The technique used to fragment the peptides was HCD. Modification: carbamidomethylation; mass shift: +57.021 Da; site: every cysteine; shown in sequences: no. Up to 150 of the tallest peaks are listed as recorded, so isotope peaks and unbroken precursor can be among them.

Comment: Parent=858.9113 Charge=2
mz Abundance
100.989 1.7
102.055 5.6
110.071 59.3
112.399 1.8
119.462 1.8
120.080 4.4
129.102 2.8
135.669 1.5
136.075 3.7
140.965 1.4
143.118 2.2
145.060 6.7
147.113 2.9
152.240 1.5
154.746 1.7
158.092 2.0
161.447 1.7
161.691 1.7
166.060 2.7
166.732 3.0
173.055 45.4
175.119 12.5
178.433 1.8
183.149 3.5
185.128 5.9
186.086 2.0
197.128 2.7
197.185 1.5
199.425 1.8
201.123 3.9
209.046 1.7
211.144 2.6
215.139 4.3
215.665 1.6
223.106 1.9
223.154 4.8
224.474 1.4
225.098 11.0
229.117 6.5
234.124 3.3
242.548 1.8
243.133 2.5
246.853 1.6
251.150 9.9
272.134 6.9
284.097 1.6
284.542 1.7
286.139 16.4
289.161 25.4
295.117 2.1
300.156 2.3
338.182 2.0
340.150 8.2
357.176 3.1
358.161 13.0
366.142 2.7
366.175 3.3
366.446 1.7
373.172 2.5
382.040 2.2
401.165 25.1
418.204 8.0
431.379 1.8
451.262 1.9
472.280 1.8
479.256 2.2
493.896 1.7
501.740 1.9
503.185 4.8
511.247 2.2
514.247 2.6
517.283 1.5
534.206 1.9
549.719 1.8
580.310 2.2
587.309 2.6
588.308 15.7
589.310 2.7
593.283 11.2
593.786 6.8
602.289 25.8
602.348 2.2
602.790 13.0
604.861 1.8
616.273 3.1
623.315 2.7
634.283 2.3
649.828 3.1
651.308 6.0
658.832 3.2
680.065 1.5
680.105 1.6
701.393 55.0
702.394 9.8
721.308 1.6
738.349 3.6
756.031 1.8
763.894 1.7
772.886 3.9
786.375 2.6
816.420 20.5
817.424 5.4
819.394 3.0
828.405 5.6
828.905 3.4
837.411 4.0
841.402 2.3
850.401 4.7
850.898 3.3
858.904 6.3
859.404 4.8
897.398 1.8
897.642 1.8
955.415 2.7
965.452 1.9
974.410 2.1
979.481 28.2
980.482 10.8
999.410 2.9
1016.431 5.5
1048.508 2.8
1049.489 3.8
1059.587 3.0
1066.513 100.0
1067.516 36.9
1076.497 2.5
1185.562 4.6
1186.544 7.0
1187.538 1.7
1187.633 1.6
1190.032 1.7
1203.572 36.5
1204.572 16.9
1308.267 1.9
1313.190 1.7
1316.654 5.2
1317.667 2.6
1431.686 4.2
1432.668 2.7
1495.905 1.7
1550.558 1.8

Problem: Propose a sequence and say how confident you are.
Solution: {"[+43.0058]-ELDLHSYDLGIENR": "99%"}

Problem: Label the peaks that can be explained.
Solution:
imm. E 102.06
imm. H 110.07
imm. Y 136.08
a1 145.06
y1-NH3 158.09
b1 173.06
y1 175.12
int(LD-CO) 201.12
int(IE-CO) 215.14
int(LH-CO) 223.15
int(HS) 225.10
int(LD) 229.12
int(IE) 243.13
int(LH) 251.15
y2-NH3 272.13
b2 286.14
y2 289.16
int(GIE) 300.16
int(LHS) 338.18
int(IEN) 357.18
int(DLH) 366.18
a3 373.17
b3 401.17
y3 418.20
int(LDLH) 479.26
int(HSYD) 503.19
b4 514.25
y5 588.31
y5 isotope 589.31
y10-H2O²⁺ 593.28
y10-H2O²⁺ isotope 593.79
y10²⁺ 602.29
y10²⁺ isotope 602.79
a5 623.32
y11-H2O²⁺ 649.83
b5 651.31
y11²⁺ 658.83
y6 701.39
y6 isotope 702.39
y13²⁺ 772.89
y7 816.42
y7 isotope 817.42
parent-NH3²⁺ 850.40
parent-NH3²⁺ isotope 850.90
y8 979.48
y8 isotope 980.48
b8 1016.43
y9-H2O 1048.51
y9-NH3 1049.49
y9 1066.51
y9 isotope 1067.52
y10-H2O 1185.56
b10 1186.54
b10 isotope 1187.54
y10 1203.57
y10 isotope 1204.57
y11 1316.65
y11 isotope 1317.67
y12 1431.69